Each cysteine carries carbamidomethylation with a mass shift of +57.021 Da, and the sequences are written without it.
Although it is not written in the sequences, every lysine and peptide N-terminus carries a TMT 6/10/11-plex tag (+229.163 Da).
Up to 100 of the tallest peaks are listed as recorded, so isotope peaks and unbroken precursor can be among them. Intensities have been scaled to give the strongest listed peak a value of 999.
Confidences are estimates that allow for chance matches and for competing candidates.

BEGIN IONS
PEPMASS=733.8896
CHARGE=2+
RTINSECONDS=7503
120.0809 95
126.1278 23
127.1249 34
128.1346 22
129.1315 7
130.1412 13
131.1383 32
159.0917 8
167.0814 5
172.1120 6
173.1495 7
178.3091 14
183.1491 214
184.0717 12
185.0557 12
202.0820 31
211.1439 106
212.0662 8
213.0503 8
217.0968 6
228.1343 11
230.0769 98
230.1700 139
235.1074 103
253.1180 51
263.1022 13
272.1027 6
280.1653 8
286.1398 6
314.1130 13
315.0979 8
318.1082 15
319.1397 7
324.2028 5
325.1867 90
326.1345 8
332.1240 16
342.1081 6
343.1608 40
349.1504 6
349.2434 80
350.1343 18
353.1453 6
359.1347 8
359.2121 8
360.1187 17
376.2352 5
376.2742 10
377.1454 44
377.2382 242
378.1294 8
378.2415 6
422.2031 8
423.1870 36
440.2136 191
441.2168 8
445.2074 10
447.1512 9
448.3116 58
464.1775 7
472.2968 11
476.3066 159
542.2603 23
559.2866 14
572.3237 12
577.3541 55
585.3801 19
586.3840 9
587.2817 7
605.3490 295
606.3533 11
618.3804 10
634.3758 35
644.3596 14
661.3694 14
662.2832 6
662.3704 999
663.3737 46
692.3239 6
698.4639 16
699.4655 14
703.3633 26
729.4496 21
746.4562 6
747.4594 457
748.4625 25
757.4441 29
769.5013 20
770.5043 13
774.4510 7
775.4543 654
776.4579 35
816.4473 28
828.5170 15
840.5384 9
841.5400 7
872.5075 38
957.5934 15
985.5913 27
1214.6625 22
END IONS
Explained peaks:
253.1180 → y_2
692.3239 → y_6
377.2382 → b_1
476.3066 → b_2
605.3490 → b_3
662.3704 → b_4
775.4543 → b_5
872.5075 → b_6
985.5913 → b_7
1214.6625 → b_9
235.1074 → y_2-H2O
350.1343 → y_3-H2O
464.1775 → y_4-H2O
644.3596 → b_4-H2O
757.4441 → b_5-H2O
349.2434 → a_1
448.3116 → a_2
577.3541 → a_3
634.3758 → a_4
747.4594 → a_5
957.5934 → a_7
183.1491 → internal-LP-CO
202.0820 → internal-ND-CO
211.1439 → internal-LP
228.1343 → internal-IN
230.0769 → internal-ND
263.1022 → internal-DF
286.1398 → internal-VEG
325.1867 → internal-PIN
343.1608 → internal-IND
377.1454 → internal-NDF
440.2136 → internal-PIND
587.2817 → internal-PINDF
120.0809 → immonium F
230.1700 → tag ion
126.1278 → tag reporter
127.1249 → tag reporter
128.1346 → tag reporter
129.1315 → tag reporter
130.1412 → tag reporter
131.1383 → tag reporter
378.2415 → b_1+i
441.2168 → internal-PIND+i
606.3533 → b_3+i
663.3737 → b_4+i
748.4625 → a_5+i
776.4579 → b_5+i
Likeliest peptide: FVEGLPINDFS
Match confidence: high
Calculated mass: 1465.7656 Da
Mass error: -0.6 ppm
Explained intensity: 89%
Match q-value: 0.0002
From protein: Malate dehydrogenase, cytoplasmic (Mdh1, P14152)
Cleavage: one end was not made by the enzyme
Residues whose order the peaks leave open: N8-D9, F10-S11

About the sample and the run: The analysed material came from Mus musculus. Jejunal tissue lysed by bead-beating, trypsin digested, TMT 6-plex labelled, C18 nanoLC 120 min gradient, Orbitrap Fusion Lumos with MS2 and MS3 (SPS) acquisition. The proteins had been digested by trypsin. Spectra from Orbitrap Fusion Lumos, fragmentation method HCD.